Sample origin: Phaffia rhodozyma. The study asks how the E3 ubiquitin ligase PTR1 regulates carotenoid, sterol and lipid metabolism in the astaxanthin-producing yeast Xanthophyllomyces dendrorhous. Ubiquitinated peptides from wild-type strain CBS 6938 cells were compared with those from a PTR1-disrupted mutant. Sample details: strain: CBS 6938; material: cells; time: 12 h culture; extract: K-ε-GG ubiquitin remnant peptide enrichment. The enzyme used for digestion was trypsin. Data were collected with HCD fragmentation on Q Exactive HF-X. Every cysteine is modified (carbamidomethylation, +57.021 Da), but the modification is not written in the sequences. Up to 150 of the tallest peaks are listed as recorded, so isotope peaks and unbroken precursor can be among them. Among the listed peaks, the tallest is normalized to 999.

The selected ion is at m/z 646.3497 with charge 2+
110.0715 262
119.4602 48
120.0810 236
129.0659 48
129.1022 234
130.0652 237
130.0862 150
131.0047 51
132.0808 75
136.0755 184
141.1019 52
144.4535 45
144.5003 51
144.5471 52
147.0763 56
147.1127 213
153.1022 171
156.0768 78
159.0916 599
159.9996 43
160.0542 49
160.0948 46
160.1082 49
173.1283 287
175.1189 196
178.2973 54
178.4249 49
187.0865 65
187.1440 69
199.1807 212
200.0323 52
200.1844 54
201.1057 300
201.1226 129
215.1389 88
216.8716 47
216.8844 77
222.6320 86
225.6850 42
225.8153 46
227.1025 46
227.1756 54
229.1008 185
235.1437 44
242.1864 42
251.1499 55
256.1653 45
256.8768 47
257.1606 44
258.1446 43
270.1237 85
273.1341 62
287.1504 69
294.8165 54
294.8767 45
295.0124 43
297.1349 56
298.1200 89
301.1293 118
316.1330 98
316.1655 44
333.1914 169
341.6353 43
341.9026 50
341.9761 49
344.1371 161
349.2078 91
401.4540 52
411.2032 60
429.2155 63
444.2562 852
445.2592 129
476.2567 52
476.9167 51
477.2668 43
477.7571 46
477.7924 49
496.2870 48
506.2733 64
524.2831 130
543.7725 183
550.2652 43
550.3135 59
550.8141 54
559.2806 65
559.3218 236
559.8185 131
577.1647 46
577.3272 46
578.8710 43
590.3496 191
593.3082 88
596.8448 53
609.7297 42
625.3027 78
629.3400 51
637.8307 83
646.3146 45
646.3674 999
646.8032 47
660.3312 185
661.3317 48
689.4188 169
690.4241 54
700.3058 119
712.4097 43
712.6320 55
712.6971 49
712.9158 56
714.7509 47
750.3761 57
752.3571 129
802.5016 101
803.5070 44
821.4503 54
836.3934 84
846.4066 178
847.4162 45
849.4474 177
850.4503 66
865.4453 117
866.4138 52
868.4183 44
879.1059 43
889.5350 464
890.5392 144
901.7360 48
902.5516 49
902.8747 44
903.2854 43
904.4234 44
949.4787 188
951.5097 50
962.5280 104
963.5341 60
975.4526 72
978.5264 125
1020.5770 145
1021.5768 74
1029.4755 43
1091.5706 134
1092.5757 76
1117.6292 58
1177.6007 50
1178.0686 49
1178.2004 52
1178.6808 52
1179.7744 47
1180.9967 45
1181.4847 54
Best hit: SSPMSLVLQTTK - almost certain
Calculated monoisotopic mass: 1290.6853 Da; Error: -0.4 ppm; Share of listed intensity explained: 18%; Bonds covered: 9 of 11; From protein: p-loop containing nucleoside triphosphate hydrolase protein (A0A0F7SNQ3); Neutral mass: 1290.685 Da; Order taken from the database: none
Identified fragments:
y1 147.11
y3 349.21
y4 477.27
y5 590.35
y6 689.42
y7 802.50
y8 889.54
y9 1020.58
y10 1117.63
y10++ 559.32
y1-H2O 129.10
y1-NH3 130.09
y10-H2O++ 550.31
a2 147.08
p-NH3++ 637.83
y10-H2O++ isotope 550.81
y10++ isotope 559.82
y6 isotope 690.42
y7 isotope 803.51
y8 isotope 890.54
y9 isotope 1021.58
Apparently also in the isolation window: SLVSHPEVIEWTDPTAR (3+), giving y1 175.12, b2 201.12, y4 444.26, b5 524.28, y5 559.28, y6 660.33, b7 750.38, y7 846.41, b8 849.45, b9 962.53, y8 975.45, b10 1091.57